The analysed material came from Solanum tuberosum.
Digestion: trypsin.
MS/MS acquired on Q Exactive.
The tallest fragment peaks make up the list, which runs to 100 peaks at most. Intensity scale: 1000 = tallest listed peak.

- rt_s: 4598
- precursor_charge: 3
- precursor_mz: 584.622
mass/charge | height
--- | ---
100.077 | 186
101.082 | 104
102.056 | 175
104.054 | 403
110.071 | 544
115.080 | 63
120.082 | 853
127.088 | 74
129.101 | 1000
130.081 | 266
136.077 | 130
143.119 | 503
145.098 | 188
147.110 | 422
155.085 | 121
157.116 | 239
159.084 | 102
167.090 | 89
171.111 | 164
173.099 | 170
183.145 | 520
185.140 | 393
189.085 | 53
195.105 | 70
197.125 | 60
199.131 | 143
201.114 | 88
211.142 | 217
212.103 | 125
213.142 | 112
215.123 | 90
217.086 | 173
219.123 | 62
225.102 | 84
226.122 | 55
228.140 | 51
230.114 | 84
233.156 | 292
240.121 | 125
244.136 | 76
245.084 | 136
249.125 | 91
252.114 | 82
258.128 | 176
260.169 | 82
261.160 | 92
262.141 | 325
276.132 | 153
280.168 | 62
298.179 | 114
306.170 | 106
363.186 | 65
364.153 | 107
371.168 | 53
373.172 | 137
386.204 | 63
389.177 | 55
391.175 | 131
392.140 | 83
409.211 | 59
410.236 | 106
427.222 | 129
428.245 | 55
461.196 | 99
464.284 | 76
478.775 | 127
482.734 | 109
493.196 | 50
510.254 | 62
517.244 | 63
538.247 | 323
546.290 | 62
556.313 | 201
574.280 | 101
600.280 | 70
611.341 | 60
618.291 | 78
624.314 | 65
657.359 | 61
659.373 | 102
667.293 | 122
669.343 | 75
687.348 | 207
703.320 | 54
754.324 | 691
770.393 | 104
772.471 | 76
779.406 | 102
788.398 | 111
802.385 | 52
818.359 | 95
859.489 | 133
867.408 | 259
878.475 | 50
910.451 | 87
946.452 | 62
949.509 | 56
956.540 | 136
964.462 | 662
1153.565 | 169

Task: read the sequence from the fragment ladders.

The neutral mass of the precursor (m/z 584.622, 3+) is 1750.844 Da.

The y series goes from the C-terminus, and its starting value is water plus a proton (19.018):
y2 262.141: +243.123 = a gap that may be D + K, or R + S (this step gives no order)
y3 391.175: +129.034 = E
y4 538.247: +147.072 = F
y5 667.293: +129.046 = E
y6 754.324: +87.031 = S
y7 867.408: +113.084 = L/I
y8 964.462: +97.054 = P
Going from the last y ion to the whole peptide (MH+): 787.39 = an unresolved gap

The b ladder begins at 1.007 (a proton) and is read from the N-terminus:
b2 171.111: +170.104 = a gap that may be A + V, or G + L/I (this step gives no order)
b4 428.245: +257.134 = a gap that may be A + W, or E + K, or R + T (this step gives no order)
b5 556.313: +128.068 = Q
b6 687.348: +131.035 = M
b7 788.398: +101.050 = T

These singly charged ions give only part of the sequence: {170.104}{257.134}QMTPLSEFE{243.123}. Read L as L or I.

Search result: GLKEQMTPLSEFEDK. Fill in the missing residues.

- GL: calculated 170.106, observed 170.104
- KE: calculated 257.138, observed 257.134
- DK: calculated 243.122, observed 243.123
The whole peptide comes to 1750.845 Da, against 1750.844 measured.

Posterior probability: 99%
Annotated peaks:
* 262.141 = y_2 +DK
* 391.175 = y_3 +E
* 538.247 = y_4 +F
* 667.293 = y_5 +E
* 754.324 = y_6 +S
* 867.408 = y_7 +L
* 964.462 = y_8 +P
* 482.734 = y_8++
* 171.111 = b_2 +GL
* 428.245 = b_4 +KE
* 556.313 = b_5 +Q
* 687.348 = b_6 +M
* 788.398 = b_7 +T
* 129.101 = y_1-H2O
* 373.172 = y_3-H2O
* 946.452 = y_8-H2O
* 410.236 = b_4-H2O
* 669.343 = b_6-H2O
* 770.393 = b_7-H2O
* 143.119 = a_2
* 364.153 = internal SEF
* 386.204 = internal KEQ
* 493.196 = internal SEFE
* 517.244 = internal KEQM
* 102.056 = imm E
* 104.054 = imm M
* 120.082 = imm F